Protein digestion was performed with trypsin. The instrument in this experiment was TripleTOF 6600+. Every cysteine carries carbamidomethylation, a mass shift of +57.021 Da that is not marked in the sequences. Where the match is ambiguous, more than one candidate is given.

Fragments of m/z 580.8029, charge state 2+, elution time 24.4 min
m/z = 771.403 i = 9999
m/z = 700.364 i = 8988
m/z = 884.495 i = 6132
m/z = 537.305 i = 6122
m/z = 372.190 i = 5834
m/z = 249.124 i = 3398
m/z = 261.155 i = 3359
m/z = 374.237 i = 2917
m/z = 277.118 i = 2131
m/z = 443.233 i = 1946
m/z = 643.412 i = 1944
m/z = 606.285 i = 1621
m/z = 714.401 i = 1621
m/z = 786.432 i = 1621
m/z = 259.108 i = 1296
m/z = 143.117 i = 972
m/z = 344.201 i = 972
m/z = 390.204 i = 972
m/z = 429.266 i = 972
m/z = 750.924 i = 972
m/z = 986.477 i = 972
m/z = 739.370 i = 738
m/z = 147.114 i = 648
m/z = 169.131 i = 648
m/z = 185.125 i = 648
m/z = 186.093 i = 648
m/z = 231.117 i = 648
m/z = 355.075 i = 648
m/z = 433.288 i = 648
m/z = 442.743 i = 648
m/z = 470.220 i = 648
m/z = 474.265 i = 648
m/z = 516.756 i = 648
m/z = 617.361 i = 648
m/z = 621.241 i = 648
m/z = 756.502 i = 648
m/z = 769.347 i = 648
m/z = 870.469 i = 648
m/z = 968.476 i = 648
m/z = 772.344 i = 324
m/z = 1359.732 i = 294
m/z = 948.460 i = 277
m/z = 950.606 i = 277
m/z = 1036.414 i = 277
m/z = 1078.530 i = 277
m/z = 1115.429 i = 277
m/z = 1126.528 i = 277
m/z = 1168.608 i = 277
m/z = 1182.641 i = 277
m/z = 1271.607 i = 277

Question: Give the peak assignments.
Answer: 771.403 [y6]; 700.364 [y5]; 884.495 [y7]; 537.305 [y4]; 372.190 [b3-H2O]; 249.124 [a2]; 261.155 [y2]; 374.237 [y3]; 277.118 [b2]; 443.233 [b4-H2O]; 606.285 [b5-H2O]; 259.108 [b2-H2O]; 390.204 [b3]; 147.114 [y1]; 442.743 [y7++]; 769.347 [b6-H2O]

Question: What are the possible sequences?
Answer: EFLAYYINK [99%]

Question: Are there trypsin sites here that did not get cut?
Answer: Missed cleavages: none.